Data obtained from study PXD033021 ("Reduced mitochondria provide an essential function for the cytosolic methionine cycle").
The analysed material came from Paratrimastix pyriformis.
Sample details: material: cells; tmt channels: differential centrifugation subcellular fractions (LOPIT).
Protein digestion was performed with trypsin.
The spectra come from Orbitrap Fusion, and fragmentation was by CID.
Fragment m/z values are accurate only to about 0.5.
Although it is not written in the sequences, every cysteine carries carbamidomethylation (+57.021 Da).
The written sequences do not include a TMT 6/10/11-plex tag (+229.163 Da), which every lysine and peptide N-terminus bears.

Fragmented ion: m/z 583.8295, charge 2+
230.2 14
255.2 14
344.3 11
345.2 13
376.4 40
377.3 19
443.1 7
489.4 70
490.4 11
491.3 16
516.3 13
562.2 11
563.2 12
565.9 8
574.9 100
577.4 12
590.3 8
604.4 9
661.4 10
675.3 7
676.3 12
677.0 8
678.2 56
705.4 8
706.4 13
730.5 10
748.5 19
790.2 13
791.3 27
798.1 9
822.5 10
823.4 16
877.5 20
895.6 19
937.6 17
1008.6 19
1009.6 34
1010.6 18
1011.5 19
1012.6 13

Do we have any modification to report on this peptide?
No, nothing to report.

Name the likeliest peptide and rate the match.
{"NFVASFPR": 0.99}

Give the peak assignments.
[(574.9, "precursor-H2O^2"), (877.5, "b6-H2O"), (895.6, "b6"), (748.5, "b5"), (491.3, "b2"), (823.4, "y7"), (255.2, "y2-NH3"), (577.4, "y5"), (344.3, "b1"), (661.4, "b4"), (730.5, "b5-H2O"), (590.3, "b3")]